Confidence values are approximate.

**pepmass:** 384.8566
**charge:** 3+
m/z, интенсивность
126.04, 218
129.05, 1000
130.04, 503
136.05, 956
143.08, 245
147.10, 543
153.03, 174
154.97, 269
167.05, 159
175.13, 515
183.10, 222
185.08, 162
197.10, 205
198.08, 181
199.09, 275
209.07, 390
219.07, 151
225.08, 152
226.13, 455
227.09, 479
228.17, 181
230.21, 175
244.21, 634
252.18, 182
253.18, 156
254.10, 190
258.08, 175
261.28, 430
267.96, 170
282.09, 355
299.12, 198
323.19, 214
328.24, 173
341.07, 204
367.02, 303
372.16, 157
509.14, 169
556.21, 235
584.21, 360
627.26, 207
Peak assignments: 175.13 (y1) | 226.13 (b2) | 627.26 (b6) | 509.14 (y4-NH3)
Leading candidate: KPSASRS[Phospho]PSR
Posterior probability: 40%
Close rivals: PSRSPLWT[Phospho]K as its M+1 isotope - 30%; KPSASRSPS[Phospho]R - 25%

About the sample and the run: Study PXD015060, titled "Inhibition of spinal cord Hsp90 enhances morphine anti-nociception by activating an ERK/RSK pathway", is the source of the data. The sample was prepared from Mus musculus. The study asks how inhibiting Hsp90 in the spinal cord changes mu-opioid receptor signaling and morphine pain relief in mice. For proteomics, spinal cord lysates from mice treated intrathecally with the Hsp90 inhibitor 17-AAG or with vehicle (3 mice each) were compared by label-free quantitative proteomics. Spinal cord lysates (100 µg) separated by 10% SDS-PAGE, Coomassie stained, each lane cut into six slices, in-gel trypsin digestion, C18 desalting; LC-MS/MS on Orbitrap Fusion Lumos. The sample: material: spinal cord lysate; extract: SDS-PAGE gel slice, in-gel trypsin digest. Spectrometer: Orbitrap Fusion Lumos. Fragment m/z values are accurate only to about 0.5.